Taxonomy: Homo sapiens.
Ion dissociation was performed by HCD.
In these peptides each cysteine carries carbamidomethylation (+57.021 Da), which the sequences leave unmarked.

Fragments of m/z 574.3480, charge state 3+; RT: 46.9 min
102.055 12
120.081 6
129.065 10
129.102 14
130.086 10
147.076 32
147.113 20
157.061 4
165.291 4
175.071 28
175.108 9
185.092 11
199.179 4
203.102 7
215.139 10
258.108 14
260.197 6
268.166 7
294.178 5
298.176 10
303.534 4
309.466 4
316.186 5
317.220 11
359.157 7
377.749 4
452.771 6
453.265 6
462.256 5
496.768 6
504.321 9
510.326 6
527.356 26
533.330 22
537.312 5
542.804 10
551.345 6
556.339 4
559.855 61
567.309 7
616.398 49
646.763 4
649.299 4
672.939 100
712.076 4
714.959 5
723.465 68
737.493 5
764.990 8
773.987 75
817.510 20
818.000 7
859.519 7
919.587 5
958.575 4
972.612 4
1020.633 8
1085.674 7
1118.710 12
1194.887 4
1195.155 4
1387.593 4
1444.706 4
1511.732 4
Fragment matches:
  147.113 y(1) +K
  260.197 y(2) +I
  317.220 y(3) +G
  527.356 y(5) +PL
  737.493 y(7) +PL
  1118.710 y(10) +PRQ
  559.855 y(10)++
  616.398 y(11)++ +L
  672.939 y(12)++ +L
  723.465 y(13)++ +T
  773.987 y(14)++ +T
  817.510 y(15)++ +S
  175.071 b(2) +SS
  129.102 y(1)-H2O
  130.086 y(1)-NH3
  510.326 y(5)-NH3
  551.345 y(10)-NH3++
  157.061 b(2)-H2O
  258.108 b(3)-H2O
  359.157 b(4)-H2O
  147.076 a(2)
  175.108 internal TT-CO
  185.092 internal TT-H2O
  203.102 internal TT
  215.139 internal TL
  268.166 internal PLG
  298.176 internal TTL-H2O
  316.186 internal TTL
Plausible peptides:
  SSTTLLPRQPLPLGIK [99%]
Modifications: none
Elemental formula: C78H137N21O22
Theoretical neutral mass: 1720.0247 Da
Precursor error: -1.5 ppm
Explained intensity: 74%
Backbone bonds with an ion: 11 of 15
Taxon: Homo sapiens
Measured neutral mass: 1720.022 Da